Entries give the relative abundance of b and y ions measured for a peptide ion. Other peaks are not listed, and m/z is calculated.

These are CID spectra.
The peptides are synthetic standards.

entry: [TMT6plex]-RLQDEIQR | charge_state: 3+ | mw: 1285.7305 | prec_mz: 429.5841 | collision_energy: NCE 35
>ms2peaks
556.8167; 999 b7^2+
371.7241; 989 b4^2+
492.7874; 609 b6^2+
545.3042; 509 y4
436.2454; 420 b5^2+
416.2616; 410 y3
175.1190; 350 y1
303.1775; 190 y2
660.3311; 160 y5
314.2106; 120 b3^2+
386.2713; 120 b1
499.3554; 120 b2
193.6393; 60 b1^2+
330.6692; 60 y5^2+
394.6985; 40 y6^2+
627.4139; 40 b3
984.5676; 40 b6
208.6344; 30 y3^2+
250.1813; 30 b2^2+
742.4409; 20 b4
788.3897; 20 y6
871.4835; 20 b5
273.1557; 10 y4^2+
901.4738; 10 y7

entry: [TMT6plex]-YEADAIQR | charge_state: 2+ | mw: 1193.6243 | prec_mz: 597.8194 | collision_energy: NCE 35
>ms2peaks
708.3402; 999 b4
487.2987; 989 y4
779.3773; 330 b5
892.4614; 250 b6
522.2761; 190 b2
673.3628; 140 y6
1020.5200; 140 b7
802.4053; 120 y7
393.2336; 70 b1
175.1190; 30 y1
602.3256; 30 y5
303.1775; 10 y2
416.2616; 10 y3

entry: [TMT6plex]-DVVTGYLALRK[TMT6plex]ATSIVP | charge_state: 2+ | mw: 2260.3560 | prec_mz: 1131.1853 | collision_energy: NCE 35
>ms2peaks
1073.6537; 999 b16^2+
1024.1194; 310 b15^2+
967.5774; 240 b14^2+
959.0904; 180 y16^2+
924.0614; 60 b13^2+
873.5375; 50 b12^2+
838.0190; 30 b11^2+
1100.6989; 30 y8
345.1971; 20 b1
543.3340; 20 b3
860.0220; 20 y14^2+
864.4664; 20 b6
977.5505; 20 b7
1048.5876; 20 b8
701.4031; 10 b5
944.5978; 10 y7
1213.7830; 10 y9
1284.8201; 10 y10
1317.7728; 10 b10
1397.9042; 10 y11
1617.9889; 10 y13

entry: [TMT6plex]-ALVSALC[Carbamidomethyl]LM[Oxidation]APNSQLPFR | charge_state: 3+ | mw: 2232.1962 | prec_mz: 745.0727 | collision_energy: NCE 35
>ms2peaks
419.2401; 999 y3
958.5105; 736 y8
671.4290; 473 b5
532.3242; 368 y4
1029.5476; 315 y9
479.7589; 263 y8^2+
515.2775; 263 y9^2+
725.3525; 263 y12^2+
784.5130; 263 b6
1275.7002; 263 b10
513.3598; 210 b3
645.3372; 210 y11^2+
944.5436; 210 b7
1204.6631; 158 b9
588.7952; 105 y10^2+
660.3828; 105 y5
1057.6277; 105 b8
1176.5830; 105 y10
600.3918; 53 b4
910.4633; 53 y16^2+

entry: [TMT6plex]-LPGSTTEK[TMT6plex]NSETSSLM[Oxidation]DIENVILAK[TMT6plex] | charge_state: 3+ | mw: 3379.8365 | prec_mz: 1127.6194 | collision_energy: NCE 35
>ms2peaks
1519.8020; 999 y24^2+
1354.6887; 410 b21^2+
1411.2307; 410 b22^2+
673.4810; 350 y4
1467.7727; 310 b23^2+
560.3969; 280 y3
1015.6349; 260 y7
1248.1331; 260 b19^2+
996.0385; 250 b15^2+
801.9406; 230 b11^2+
447.3128; 220 y2
1503.2913; 220 b24^2+
886.5923; 210 y6
1183.6117; 200 b18^2+
1503.8654; 190 y11
1069.5562; 180 b16^2+
1305.1544; 180 b20^2+
376.2757; 160 y1
1243.7460; 130 y9
1390.7814; 130 y10
343.2543; 120 b1
939.4965; 120 b14^2+
852.4644; 110 b12^2+
915.4985; 110 b7
1272.7563; 110 b8
1471.2756; 100 y23^2+
772.5494; 90 y5
1055.0510; 80 y17^2+
895.9805; 70 b13^2+
636.8818; 60 b8^2+
1128.7190; 60 y8
1233.6799; 60 y18^2+
1590.8975; 60 y12
1602.8739; 60 b11
1778.9772; 50 y14
1348.7251; 40 y20^2+
1386.7993; 40 b9
1442.7649; 40 y22^2+
1677.9294; 40 y13
584.3605; 30 b4
737.4193; 30 b10^2+
954.5135; 30 y15^2+
1399.2489; 30 y21^2+
685.4082; 20 b5
693.9033; 20 b9^2+
695.8943; 20 y10^2+
786.4559; 20 b6
839.4684; 20 y13^2+
889.9922; 20 y14^2+
1298.2012; 20 y19^2+
1473.8313; 20 b10
1877.9857; 20 b14
1991.0697; 20 b15
440.3070; 10 b2
564.8631; 10 y8^2+
752.4363; 10 y11^2+
1703.9216; 10 b12

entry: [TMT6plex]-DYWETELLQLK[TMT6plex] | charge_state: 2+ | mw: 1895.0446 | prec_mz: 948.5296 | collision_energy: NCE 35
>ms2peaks
1166.5568; 999 b7
1053.4727; 969 b6
823.3824; 939 b4
1073.6768; 809 y7
1279.6407; 779 b8
730.5024; 769 y4
617.4184; 719 y3
843.5865; 719 y5
489.3598; 619 y2
1407.6993; 609 b9
376.2757; 599 y1
1202.7194; 529 y8
508.2605; 490 b2
694.3398; 450 b3
345.1971; 440 b1
1388.7987; 440 y9
1551.8621; 420 y10
972.6291; 330 y6
1520.7834; 330 b10
924.4301; 300 b5
601.8633; 30 y8^2+

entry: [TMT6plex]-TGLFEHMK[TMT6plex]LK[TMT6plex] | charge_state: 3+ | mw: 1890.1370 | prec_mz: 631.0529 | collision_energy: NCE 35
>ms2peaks
557.8622; 999 y5^2+
489.3598; 769 y2
777.4344; 410 b5
423.8125; 380 y3^2+
758.4415; 380 b9^2+
376.2757; 360 y1
780.9705; 320 y9^2+
701.8995; 270 b8^2+
695.9177; 180 y7^2+
457.7503; 170 b6^2+
622.3835; 150 y6^2+
914.4933; 120 b6
501.3234; 110 b3
846.6177; 100 y3
331.2179; 80 b1
648.3918; 70 b4
752.4597; 60 y8^2+
977.6582; 60 y4
388.2393; 50 b2
1045.5338; 50 b7
523.2706; 30 b7^2+
1114.7170; 30 y5
188.6415; 20 y1^2+

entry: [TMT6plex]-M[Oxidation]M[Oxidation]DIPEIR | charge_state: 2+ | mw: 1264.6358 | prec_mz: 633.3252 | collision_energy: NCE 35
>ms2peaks
288.2030; 999 y2
627.3824; 909 y5
978.4474; 669 b6
639.2679; 270 b3
752.3520; 150 b4
514.2984; 110 y4
1091.5315; 60 b7
377.2056; 30 b1
742.4094; 20 y6
889.4448; 20 y7
417.2456; 10 y3
524.2410; 10 b2

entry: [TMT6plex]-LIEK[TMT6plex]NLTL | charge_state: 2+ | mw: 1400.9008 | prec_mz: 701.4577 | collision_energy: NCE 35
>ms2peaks
635.9104; 999 b7^2+
585.3809; 579 b3
528.8445; 380 b5^2+
1059.6611; 220 y7
343.2543; 170 b1
817.5345; 160 y5
946.5771; 160 y6
456.3383; 110 b2
471.8231; 110 b4^2+
942.6389; 10 b4
1056.6818; 10 b5

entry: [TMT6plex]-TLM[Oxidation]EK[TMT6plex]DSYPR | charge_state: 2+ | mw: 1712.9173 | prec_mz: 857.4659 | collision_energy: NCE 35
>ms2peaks
522.2671; 999 y4
1192.6648; 599 b6
994.5519; 90 y6
720.3799; 60 b4
721.8837; 40 b8^2+
1442.7601; 40 b8
272.1717; 30 y2
331.2179; 30 b1
435.2350; 30 y3
444.3019; 30 b2
596.8361; 30 b6^2+
637.2940; 30 y5
692.3606; 30 y9^2+
770.4101; 30 b9^2+
497.7796; 20 y6^2+
1077.6378; 20 b5
1123.5945; 20 y7
1270.6299; 20 y8
1279.6968; 20 b7
1383.7140; 20 y9
591.3373; 10 b3
1539.8129; 10 b9

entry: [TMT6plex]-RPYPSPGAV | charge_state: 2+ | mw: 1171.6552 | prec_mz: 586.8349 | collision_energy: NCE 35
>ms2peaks
528.2954; 999 b8^2+
492.7769; 599 b7^2+
343.1976; 370 y4
830.4722; 300 b5
415.7397; 220 b5^2+
386.2713; 150 b1
527.2824; 140 y6
646.3874; 130 b3
787.3985; 90 y8
984.5464; 60 b7
372.2237; 40 b4^2+
464.2661; 40 b6^2+
1055.5835; 40 b8
189.1234; 20 y2
246.1448; 20 y3
430.2296; 20 y5
483.3241; 20 b2
743.4402; 20 b4
690.3457; 10 y7

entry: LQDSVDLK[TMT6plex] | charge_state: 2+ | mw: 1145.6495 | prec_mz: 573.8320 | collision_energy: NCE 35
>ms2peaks
604.3867; 999 y3
376.2757; 769 y1
905.5141; 649 y6
489.3598; 400 y2
543.2773; 290 b5
703.4551; 230 y4
771.3883; 230 b7
242.1499; 220 b2
790.4872; 180 y5
658.3043; 170 b6
357.1768; 120 b3
444.2089; 120 b4
517.2900; 90 y7^2+
453.2607; 10 y6^2+

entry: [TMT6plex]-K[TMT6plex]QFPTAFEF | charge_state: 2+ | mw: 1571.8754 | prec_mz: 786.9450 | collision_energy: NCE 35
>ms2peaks
704.4055; 999 b8^2+
566.3500; 350 b6^2+
639.8842; 260 b7^2+
530.8314; 140 b5^2+
862.5551; 130 b3
711.3348; 60 y6
715.4867; 50 b2
587.4281; 40 b1
1131.6926; 40 b6
858.4033; 20 y7
1060.6555; 20 b5
1278.7611; 20 b7
480.3076; 10 b4^2+

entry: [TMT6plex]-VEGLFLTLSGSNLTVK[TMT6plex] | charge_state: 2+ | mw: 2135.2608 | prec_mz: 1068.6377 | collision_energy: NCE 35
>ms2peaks
775.4551; 999 b5
376.2757; 877 y1
888.5392; 754 b6
1248.7361; 693 y10
947.5723; 673 y7
989.5869; 673 b7
1147.6884; 571 y9
1034.6044; 530 y8
475.3441; 387 y2
458.2812; 367 b2
1508.8885; 367 y12
628.3867; 265 b4
890.5508; 265 y6
1189.7030; 224 b9
904.5220; 204 y15^2+
1102.6710; 204 b8
1333.7565; 204 b11
1361.8202; 204 y11
576.3918; 184 y3
574.3478; 163 y9^2+
1678.9941; 163 y14
1246.7245; 143 b10
1447.7994; 143 b12
515.3027; 122 b3
1560.8834; 122 b13
1661.9312; 82 b14
329.2386; 61 b1
840.0007; 61 y14^2+
1760.9995; 61 b15
754.9479; 41 y12^2+
803.5188; 41 y5
811.4899; 41 y13^2+
1808.0366; 41 y15